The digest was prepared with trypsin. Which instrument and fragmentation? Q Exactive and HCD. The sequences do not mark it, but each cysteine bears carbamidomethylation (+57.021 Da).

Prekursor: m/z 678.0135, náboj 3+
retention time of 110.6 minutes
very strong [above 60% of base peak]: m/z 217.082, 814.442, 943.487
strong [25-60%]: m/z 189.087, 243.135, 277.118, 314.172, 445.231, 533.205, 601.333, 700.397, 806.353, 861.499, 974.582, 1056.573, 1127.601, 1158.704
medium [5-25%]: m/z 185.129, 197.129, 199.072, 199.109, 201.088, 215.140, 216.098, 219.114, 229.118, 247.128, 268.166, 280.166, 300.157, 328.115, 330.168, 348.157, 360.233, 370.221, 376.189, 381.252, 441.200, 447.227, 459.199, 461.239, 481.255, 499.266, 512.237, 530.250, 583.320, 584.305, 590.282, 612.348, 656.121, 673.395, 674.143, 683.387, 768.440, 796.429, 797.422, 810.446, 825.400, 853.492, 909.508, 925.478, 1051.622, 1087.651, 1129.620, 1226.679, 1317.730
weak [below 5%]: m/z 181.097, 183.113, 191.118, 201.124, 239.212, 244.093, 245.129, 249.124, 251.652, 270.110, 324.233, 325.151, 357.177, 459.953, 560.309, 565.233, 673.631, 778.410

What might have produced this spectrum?
SELEAFEVALENVRPTVE [0.99]

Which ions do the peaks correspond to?
814.442 = y7; 943.487 = y8; 217.082 = b2; 1056.573 = y9; 601.333 = y5; 1127.601 = y10; 189.087 = a2; 243.135 = internal-EL; 700.397 = y6; 445.231 = y4; 277.118 = internal-FE; 806.353 = b7; 314.172 = internal-LEA; 215.140 = internal-EL-28; 530.250 = b5; 441.200 = b4-18; 370.221 = internal-NVR; 201.088 = internal-EA; 199.072 = b2-18; 584.305 = y5-17; 300.157 = internal-EVA; 185.129 = internal-AL; 925.478 = y8-18; 247.128 = y2; 499.266 = internal-ENVR; 1226.679 = y11; 512.237 = b5-18; 219.114 = internal-AF; 330.168 = b3; 797.422 = y7-17; 796.429 = y7-18; 376.189 = internal-FEV; 461.239 = internal-LEAF; 199.109 = internal-PT; 348.157 = internal-EAF; 447.227 = internal-AFEV; 229.118 = y2-18; 583.320 = y5-18; 216.098 = internal-EN-28; 201.124 = internal-TV; 778.410 = y14-18^2+; 181.097 = internal-PT-18; 191.118 = internal-AF-28; 249.124 = internal-FE-28; 244.093 = internal-EN; 357.177 = internal-LEN; 183.113 = internal-TV-18

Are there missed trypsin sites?
No site was missed.

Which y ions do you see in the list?
y2, y4, y5, y6, y7, y8, y9, y10 and y11.